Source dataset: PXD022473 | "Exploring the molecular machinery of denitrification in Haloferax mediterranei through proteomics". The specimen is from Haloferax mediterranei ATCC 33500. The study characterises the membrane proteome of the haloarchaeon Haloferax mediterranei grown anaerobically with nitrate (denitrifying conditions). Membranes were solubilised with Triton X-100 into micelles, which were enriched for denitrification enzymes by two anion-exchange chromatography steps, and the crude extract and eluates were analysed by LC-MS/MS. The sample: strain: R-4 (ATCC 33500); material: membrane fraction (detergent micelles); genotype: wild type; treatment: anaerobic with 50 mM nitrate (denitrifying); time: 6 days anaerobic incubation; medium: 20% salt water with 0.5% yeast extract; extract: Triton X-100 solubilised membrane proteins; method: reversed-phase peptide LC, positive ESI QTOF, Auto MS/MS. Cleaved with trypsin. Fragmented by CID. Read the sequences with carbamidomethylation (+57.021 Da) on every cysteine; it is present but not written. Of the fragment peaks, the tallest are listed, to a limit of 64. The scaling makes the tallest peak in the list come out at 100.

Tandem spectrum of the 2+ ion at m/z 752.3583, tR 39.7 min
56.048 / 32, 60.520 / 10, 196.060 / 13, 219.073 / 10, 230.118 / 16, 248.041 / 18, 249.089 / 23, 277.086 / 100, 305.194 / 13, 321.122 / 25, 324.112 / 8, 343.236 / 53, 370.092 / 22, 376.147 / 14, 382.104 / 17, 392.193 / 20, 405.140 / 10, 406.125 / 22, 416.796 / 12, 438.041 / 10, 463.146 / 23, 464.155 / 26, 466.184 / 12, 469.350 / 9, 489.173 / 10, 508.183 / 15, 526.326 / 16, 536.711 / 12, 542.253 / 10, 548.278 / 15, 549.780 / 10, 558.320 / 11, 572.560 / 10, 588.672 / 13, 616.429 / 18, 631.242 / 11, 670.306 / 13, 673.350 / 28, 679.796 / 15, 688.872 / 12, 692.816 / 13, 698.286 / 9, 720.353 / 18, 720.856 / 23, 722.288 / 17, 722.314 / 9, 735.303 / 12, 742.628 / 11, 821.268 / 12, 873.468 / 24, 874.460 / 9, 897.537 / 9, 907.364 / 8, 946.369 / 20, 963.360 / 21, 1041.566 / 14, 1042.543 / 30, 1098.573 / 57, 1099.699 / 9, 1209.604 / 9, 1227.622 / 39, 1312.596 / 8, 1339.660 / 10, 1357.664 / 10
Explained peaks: 249.089 is a2, 277.086 is b2, 343.236 is y3, 406.125 is b3, 463.146 is b4, 558.320 is y6, 631.242 is b6, 673.350 is y7, 720.353 is p-CH4SO++, 720.856 is p-CH4SO++ iso1, 873.468 is y9, 946.369 is b9, 1041.566 is y11, 1098.573 is y12, 1209.604 is y13-H2O, 1227.622 is y13, 1339.660 is y14-NH3
Peptide: M[Oxidation]EEGPASLDSGAPVK
Confidence: confident, 99%
Modified residues: oxidation on M1
Mass error: +6.5 ppm
Intensity explained: 43%
Protein's organism: Haloferax mediterranei
Order taken from the database: M1-E2, P5-A6, S7-L8, S10-A12, P13-K15